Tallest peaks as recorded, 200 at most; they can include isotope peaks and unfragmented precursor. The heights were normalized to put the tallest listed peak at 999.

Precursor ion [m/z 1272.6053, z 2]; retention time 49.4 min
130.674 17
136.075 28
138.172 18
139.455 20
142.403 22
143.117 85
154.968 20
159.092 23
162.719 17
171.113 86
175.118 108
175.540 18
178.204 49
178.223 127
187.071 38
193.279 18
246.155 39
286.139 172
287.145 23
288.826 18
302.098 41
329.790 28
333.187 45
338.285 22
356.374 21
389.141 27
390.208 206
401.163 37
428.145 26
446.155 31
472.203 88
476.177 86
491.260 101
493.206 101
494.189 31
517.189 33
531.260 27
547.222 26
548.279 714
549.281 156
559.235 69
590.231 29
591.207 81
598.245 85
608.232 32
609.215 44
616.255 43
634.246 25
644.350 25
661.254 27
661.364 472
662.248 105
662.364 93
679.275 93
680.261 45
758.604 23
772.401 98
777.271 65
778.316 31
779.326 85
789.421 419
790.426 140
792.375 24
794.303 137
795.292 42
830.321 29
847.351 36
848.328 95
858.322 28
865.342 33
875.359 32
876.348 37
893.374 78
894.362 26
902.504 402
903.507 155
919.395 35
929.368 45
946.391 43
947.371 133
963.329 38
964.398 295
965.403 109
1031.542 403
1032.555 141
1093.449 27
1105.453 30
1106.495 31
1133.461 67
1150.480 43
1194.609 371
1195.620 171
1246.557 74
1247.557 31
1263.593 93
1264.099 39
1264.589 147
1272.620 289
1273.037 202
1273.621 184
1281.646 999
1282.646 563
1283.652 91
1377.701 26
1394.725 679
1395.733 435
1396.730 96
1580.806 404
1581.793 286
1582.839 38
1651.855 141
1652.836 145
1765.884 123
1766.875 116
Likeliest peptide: AVDADSGYNAWLSYELQLGTGSAR (high)
Mods: none | Chemical formula: C111H166N30O39 | Precursor mass error: +1.3 ppm | Bond coverage: 21 of 23 | Precursor neutral mass: 2543.196 Da | Residues whose order the peaks leave open: A1-V2, A4-D5
Identified fragments:
y(1): 175.118
y(2): 246.155
y(3): 333.187
y(4): 390.208
y(5): 491.260
y(6): 548.279
y(7): 661.364
y(8): 789.421
y(9): 902.504
y(10): 1031.542
y(11): 1194.609
y(12): 1281.646
y(13): 1394.725
y(14): 1580.806
y(15): 1651.855
y(16): 1765.884
b(2): 171.113
b(3): 286.139
b(5): 472.203
b(6): 559.235
b(7): 616.255
b(8): 779.326
b(10): 964.398
b(11): 1150.480
y(8)-NH3: 772.401
y(13)-NH3: 1377.701
b(7)-H2O: 598.245
b(9)-H2O: 875.359
b(10)-H2O: 946.391
b(10)-NH3: 947.371
b(11)-NH3: 1133.461
a(2): 143.117
DA internal: 187.071
DAD internal: 302.098
VDAD internal: 401.163
imm(Y): 136.075
imm(W): 159.092
b(3) isotope: 287.145
y(6) isotope: 549.281
y(7) isotope: 662.364
y(8) isotope: 790.426
y(9) isotope: 903.507
b(10) isotope: 965.403
y(10) isotope: 1032.555
y(11) isotope: 1195.620
y(12) isotope: 1282.646
y(12) 2nd isotope: 1283.652
y(13) isotope: 1395.733
y(13) 2nd isotope: 1396.730
y(14) isotope: 1581.793
y(15) isotope: 1652.836
y(16) isotope: 1766.875

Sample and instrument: Experimental condition: run type: standard; material: synthetic tryptic peptide pool. MS instrument: Orbitrap Fusion ETD | fragmentation: HCD. These are synthetic peptides, not a digest.